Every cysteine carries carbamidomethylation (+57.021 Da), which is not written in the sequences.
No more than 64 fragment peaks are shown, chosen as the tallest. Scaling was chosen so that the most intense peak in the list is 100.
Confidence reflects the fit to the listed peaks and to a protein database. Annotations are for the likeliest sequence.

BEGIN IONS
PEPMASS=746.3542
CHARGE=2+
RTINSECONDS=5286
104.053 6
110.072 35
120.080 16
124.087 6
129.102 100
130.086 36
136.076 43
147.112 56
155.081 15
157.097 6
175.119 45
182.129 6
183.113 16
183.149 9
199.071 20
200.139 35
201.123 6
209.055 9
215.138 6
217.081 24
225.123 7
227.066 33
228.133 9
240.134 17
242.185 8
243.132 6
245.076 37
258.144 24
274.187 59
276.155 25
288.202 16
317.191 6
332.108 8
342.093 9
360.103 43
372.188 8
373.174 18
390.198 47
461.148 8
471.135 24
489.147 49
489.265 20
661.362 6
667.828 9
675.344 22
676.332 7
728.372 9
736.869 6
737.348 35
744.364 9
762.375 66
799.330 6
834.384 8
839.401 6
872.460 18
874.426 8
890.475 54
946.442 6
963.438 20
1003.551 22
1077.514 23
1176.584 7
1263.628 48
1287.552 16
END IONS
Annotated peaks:
129.102	y1-H2O
130.086	y1-NH3
147.112	y1
215.138	int. EL-CO
217.081	a2
225.123	int. EL-H2O
227.066	b2-H2O
242.185	int. LK
243.132	int. EL
245.076	b2
258.144	y2-H2O
276.155	y2
332.108	a3
342.093	b3-H2O
360.103	b3
372.188	y3-H2O
373.174	y3-NH3
390.198	y3
461.148	a4
471.135	b4-H2O
489.147	b4
489.265	y4
667.828	y11++
675.344	y5
737.348	prec-H2O++
744.364	y6-H2O
762.375	y6
872.460	y7-H2O
890.475	y7
1003.551	y8
Best hit: (ac)-DSDELKSWVNEK
Confidence: 0.85
Mods: acetylation on the N-terminus
Precursor error: +3.3 ppm
Share of listed intensity explained: 60%
Bonds covered: 11 of 11
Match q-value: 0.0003
From protein: Spectrin alpha chain, non-erythrocytic 1 (Sptan1, P16546)
Organism: Mus musculus
Precursor neutral mass: 1490.694 Da
Order not fixed by the main ion series: none

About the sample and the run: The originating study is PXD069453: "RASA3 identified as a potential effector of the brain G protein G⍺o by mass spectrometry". The sample under study is from Mus musculus. Experimental condition: material: whole brain lysate immunoprecipitate; treatment: anti-Gαo IP, GDP; dose: 100 µM nucleotide; extract: gel plug in-gel tryptic digest. The sample was digested using trypsin. Run on Q Exactive Plus, fragmented with HCD.